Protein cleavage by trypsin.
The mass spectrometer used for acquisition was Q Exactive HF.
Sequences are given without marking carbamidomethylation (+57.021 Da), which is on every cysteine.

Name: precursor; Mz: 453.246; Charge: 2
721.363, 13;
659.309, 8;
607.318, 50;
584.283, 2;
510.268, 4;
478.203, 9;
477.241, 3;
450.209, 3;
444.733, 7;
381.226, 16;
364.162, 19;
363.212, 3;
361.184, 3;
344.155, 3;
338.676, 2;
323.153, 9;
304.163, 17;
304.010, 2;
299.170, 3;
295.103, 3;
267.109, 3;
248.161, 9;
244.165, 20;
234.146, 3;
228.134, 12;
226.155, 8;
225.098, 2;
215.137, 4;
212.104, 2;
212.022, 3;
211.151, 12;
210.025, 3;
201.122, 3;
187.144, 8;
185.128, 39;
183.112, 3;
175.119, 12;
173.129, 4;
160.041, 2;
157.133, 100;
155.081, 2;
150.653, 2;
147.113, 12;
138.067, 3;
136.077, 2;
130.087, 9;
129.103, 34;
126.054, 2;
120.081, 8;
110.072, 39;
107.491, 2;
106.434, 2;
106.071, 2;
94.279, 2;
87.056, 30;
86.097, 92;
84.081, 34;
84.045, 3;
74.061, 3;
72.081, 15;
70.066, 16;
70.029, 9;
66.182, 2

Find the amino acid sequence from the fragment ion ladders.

The precursor ion (m/z 453.246, charge 2+) has a neutral mass of 904.477 Da.

For the y series, read from the C-terminus and start from water plus a proton (19.018):
y1 147.113: +128.095 = K
y2 244.165: +97.052 = P
y3 381.226: +137.061 = H
y4 510.268: +129.042 = E
y5 607.318: +97.050 = P
y6 721.363: +114.045 = N
Intact peptide (MH+) less the final y ion: 184.12 = a gap, perhaps A + L/I

b series (read from the N-terminus; start 1.007, a proton):
b2 185.128: +184.121 = a gap, perhaps A + L/I
b3 299.170: +114.042 = N

These steps get as far as <184.121>NPEHPK, leaving the gaps open.

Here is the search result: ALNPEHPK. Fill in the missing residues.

The gap of 184.121 is AL, calculated 184.121.
Its calculated mass is 904.477 Da, and the precursor gives 904.477.

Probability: 99%
Peak assignments: P immonium 70.07 | E-H2O immonium 84.05 | K-NH3 immonium 84.08 | L/I immonium 86.10 | N immonium 87.06 | H immonium 110.07 | y1-H2O 129.10 | y1-NH3 130.09 | y1 147.11 | a2 157.13 | b2 185.13 | internal NP 212.10 | y2-H2O 226.16 | internal LN 228.13 | y2 244.17 | internal EH 267.11 | b3 299.17 | y5++ 304.16 | b6-NH3++ 323.15 | y6++ 361.18 | y3-H2O 363.21 | internal PEH 364.16 | y3 381.23 | p-NH3++ 444.73 | internal NPEH 478.20 | y4 510.27 | y5 607.32 | y6 721.36